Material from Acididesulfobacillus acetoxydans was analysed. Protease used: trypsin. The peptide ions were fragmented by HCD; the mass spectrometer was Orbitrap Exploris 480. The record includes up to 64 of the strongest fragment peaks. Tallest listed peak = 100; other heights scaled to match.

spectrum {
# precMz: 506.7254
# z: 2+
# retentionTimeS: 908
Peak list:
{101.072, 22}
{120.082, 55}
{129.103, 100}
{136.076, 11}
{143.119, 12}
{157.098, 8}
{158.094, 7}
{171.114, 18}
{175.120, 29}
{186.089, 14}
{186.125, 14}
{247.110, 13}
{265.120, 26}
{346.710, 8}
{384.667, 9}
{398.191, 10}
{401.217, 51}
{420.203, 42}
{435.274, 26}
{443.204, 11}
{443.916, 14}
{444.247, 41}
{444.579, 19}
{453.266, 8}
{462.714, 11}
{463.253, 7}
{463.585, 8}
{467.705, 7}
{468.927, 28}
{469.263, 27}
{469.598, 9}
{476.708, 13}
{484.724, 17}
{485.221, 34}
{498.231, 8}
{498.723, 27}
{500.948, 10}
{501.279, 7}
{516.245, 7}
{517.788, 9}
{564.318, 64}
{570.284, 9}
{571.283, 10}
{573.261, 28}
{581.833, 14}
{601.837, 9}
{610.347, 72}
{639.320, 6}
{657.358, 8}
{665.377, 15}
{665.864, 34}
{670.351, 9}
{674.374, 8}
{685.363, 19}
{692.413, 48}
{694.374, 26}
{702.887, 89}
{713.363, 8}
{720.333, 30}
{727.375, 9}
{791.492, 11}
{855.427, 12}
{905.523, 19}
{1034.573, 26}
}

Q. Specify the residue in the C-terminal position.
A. Arginine (R)

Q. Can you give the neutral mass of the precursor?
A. From (m/z − 1.00728) × 2 we get 1011.436 Da.

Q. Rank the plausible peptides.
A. EYFGDPER, near certain, 99%

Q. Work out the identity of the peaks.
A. 175.120 = y(1) | 401.217 = y(3) | 516.245 = y(4) | 573.261 = y(5) | 720.333 = y(6) | 158.094 = y(1)-NH3 | 498.231 = y(4)-H2O | 265.120 = a(2) | 120.082 = imm. F | 136.076 = imm. Y
Likely co-fragmented peptide: LGQGKENVKEFLR/3 at m/z 506.62, with 171.114 = b(2) | 435.274 = y(3) | 564.318 = y(4) | 692.413 = y(5) | 727.375 = b(7) | 905.523 = y(7) | 1034.573 = y(8)